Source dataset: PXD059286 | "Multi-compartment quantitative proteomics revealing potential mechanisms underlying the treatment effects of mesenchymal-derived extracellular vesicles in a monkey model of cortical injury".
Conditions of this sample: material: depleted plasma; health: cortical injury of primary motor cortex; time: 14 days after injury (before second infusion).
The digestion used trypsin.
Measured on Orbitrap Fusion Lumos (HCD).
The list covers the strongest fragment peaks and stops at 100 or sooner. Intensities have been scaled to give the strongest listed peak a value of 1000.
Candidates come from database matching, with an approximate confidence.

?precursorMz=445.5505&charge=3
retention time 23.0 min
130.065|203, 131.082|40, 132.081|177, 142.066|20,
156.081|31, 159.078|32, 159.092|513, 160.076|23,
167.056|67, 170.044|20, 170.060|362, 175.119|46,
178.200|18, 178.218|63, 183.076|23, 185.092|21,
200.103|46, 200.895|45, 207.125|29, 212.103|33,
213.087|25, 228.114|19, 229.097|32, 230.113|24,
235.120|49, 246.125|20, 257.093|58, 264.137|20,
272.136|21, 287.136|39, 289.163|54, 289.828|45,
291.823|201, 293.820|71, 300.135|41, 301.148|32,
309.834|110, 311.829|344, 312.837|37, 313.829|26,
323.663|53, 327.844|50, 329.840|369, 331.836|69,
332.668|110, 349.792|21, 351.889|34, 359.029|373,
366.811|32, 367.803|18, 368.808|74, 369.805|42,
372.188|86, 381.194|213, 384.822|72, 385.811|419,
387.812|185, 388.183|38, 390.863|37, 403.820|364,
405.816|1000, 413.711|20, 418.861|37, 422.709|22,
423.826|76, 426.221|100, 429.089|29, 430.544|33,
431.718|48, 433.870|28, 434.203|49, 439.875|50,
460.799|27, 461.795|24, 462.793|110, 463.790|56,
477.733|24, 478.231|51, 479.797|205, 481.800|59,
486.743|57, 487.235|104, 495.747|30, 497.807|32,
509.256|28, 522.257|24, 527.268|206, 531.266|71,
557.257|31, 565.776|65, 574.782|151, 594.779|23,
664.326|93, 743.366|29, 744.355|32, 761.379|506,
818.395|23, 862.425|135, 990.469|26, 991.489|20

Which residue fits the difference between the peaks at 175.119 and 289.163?
Observed difference: 114.044. Matching residue: asparagine (N). Residue mass: 114.043.

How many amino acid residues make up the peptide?
11 residues.

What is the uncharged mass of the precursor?
From (m/z − 1.00728) × 3 we get 1333.630 Da.

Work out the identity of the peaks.
159.092,immonium W
761.379,y6
381.194,y6++
527.268,y4
574.782,y10++
862.425,y7
332.668,y5++
487.235,y8-NH3++
426.221,y3
664.326,y5
372.188,y6-H2O++
531.266,y9++
565.776,y10-H2O++
486.743,y8-H2O++
289.163,y2
323.663,y5-H2O++
439.875,p-NH3+++
431.718,y7++
175.119,y1
287.136,int. SAQ
388.183,int. SAQT
744.355,y6-NH3
301.148,int. AQT
495.747,y8++
743.366,y6-H2O
509.256,y4-H2O
522.257,y9-H2O++
422.709,y7-H2O++
272.136,y2-NH3
246.125,a2
264.137,y4++

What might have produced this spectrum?
WSAQTPHTHNR
Chance of being right: 99%
Not ruled out: none close

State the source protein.
Plasminogen (PLG, P12545), residues 299 to 309.

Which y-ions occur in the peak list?
y1, y2, y3, y4, y5, y6, y7, y8, y9 and y10.